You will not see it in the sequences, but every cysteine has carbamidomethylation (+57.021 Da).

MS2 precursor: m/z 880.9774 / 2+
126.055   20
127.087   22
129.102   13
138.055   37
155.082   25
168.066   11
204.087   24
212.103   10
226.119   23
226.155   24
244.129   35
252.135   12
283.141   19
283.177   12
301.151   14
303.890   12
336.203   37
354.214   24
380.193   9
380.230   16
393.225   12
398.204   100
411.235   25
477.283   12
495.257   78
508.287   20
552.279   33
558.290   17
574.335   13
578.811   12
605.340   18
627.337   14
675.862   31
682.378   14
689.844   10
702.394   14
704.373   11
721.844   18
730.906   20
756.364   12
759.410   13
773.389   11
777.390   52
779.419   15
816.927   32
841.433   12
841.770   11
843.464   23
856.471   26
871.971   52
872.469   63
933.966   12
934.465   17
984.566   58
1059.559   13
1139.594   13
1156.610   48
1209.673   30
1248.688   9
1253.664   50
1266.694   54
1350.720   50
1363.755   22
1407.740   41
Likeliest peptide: KPQGPPPPGKPQGPPPQG, near certain, 99%
Modified residues: none
Calculated monoisotopic mass: 1759.9370 Da
Stretches of unproven order: P8-G9, P11-Q12, P16-Q17
Marked peaks: 398.204 = y_4; 495.257 = y_5; 872.469 = prec-NH3 2+; 984.566 = b_10; 1266.694 = b_13; 777.390 = y_8; 871.971 = prec-H2O 2+; 1253.664 = y_13; 1350.720 = y_14; 1156.610 = y_12; 1407.740 = y_15; 336.203 = b_3-H2O; 552.279 = y_6; 816.927 = y_17 2+; 675.862 = y_14 2+; 1209.673 = b_12; 856.471 = b_9; 411.235 = b_4; 155.082 = internal GP; 354.214 = b_3; 226.155 = b_2; 843.464 = b_17 2+; 226.119 = internal PQ; 127.087 = internal GP-CO; 1363.755 = b_14; 730.906 = b_15 2+; 508.287 = b_5; 283.141 = y_3-H2O; 605.340 = b_6; 380.230 = internal PPGK; 702.394 = b_7; 301.151 = y_3; 682.378 = b_14 2+; 627.337 = y_13 2+; 1139.594 = y_12-NH3; 1059.559 = y_11; 574.335 = internal PPPPGK; 252.135 = internal GPP; 283.177 = internal PGK; 393.225 = b_4-H2O; 578.811 = y_12 2+; 477.283 = internal PPPGK; 704.373 = y_15 2+; 1248.688 = b_13-H2O; 380.193 = y_4-H2O

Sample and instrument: In terms of species, the sample is from Homo sapiens. Experimental condition: material: stimulated saliva; extract: LysC and trypsin digest; method: nano-LC C18 reversed phase, Q Exactive HF, top12 DDA HCD. Precursors were fragmented using HCD.